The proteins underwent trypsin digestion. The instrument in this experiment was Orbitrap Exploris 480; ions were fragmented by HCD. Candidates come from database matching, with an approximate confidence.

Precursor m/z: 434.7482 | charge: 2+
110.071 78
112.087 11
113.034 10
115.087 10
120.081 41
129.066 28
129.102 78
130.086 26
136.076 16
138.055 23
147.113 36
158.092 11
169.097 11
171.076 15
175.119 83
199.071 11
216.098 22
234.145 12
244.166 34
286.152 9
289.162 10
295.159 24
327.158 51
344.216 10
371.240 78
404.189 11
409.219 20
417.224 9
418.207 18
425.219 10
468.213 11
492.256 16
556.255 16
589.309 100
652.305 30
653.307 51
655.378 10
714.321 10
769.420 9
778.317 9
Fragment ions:
147.113  y1 +K
244.166  y2 +P
655.378  y7
769.420  y8 +N
129.102  y1-H2O
130.086  y1-NH3
Plausible peptides:
* VNSGPAVPK, 75%